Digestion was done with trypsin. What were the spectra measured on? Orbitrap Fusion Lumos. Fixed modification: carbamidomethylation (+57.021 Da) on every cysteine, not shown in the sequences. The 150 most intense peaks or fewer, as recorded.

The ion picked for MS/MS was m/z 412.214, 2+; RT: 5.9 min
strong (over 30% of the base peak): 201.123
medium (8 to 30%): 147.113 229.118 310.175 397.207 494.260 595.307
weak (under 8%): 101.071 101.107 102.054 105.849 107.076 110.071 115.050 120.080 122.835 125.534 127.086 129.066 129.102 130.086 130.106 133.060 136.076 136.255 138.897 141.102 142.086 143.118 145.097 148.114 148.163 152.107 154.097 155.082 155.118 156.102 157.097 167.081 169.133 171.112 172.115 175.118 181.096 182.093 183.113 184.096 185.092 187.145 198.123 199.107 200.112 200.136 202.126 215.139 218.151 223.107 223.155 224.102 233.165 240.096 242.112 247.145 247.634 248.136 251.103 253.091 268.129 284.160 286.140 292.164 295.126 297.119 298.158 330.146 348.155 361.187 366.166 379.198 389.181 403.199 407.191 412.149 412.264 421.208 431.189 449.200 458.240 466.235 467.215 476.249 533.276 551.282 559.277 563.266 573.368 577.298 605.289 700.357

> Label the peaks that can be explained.
  201.123 a2
  494.260 y4
  595.307 y5
  310.175 y2
  397.207 y3
  229.118 b2
  147.113 y1
  129.102 y1-H2O
  577.298 y5-H2O
  268.129 internal TPS-H2O
  136.076 immonium Y
  199.107 internal TP
  202.126 a2 iso1
  286.140 internal TPS
  171.112 internal TP-CO
  185.092 internal PS
  223.107 internal SY-CO
  476.249 y4-H2O
  247.634 y4++
  348.155 internal PSY
  330.146 internal PSY-H2O
  130.086 y1-NH3
  449.200 internal TPSY
  379.198 y3-H2O
  292.164 y2-H2O
  167.081 internal PS-H2O
  251.103 internal SY
  215.139 internal IT
  298.158 y5++
  157.097 internal PS-CO
  181.096 internal TP-H2O
  187.145 internal IT-CO
  248.136 y4++ iso1
  130.106 y1-H2O iso1
  172.115 internal TP-CO iso1
  200.112 internal TP iso1
  148.114 y1 iso1
  101.107 immonium K

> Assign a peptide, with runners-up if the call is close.
DITPSYK - good, 95%

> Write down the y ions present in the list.
y1, y2, y3, y4 and y5.